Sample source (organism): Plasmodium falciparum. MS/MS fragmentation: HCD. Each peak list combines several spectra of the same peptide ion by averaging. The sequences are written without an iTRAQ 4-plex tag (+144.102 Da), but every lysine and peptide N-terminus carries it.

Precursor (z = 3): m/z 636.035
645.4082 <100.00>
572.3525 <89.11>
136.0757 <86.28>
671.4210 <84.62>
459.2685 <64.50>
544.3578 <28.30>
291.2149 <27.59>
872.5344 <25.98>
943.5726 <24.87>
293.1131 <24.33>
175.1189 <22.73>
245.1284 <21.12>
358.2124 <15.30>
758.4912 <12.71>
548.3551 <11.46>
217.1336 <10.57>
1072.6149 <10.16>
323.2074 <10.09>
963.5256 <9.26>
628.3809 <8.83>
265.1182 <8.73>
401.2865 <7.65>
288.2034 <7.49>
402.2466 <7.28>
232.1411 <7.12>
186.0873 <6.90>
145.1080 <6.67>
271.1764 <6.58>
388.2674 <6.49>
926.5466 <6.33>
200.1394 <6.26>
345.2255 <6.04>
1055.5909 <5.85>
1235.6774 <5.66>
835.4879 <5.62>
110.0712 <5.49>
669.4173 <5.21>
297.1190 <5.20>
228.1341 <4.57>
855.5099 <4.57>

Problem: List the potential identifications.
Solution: SIGGIVYEANLPFILR
Confidence in the match: almost certain

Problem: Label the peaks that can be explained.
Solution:
  645.4082 y5
  572.3525 b5
  136.0757 immonium Y
  671.4210 b6
  459.2685 b4
  544.3578 a5
  872.5344 y7
  943.5726 y8
  293.1131 YE internal
  175.1189 y1
  245.1284 PF internal
  358.2124 LPF internal
  758.4912 y6
  548.3551 y4
  217.1336 PF-28 internal
  1072.6149 y9
  323.2074 y5^2
  963.5256 b8
  628.3809 y5-17
  265.1182 YE-28 internal
  401.2865 y3
  288.2034 y2
  402.2466 b3
  232.1411 b1
  186.0873 AN internal
  145.1080 cleaved tag
  271.1764 y2-17
  926.5466 y8-17
  200.1394 NL-28 internal
  345.2255 b2
  1055.5909 y9-17
  1235.6774 y10
  228.1341 NL internal
  855.5099 y7-17

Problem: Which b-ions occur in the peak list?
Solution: b1, b2, b3, b4, b5, b6 and b8.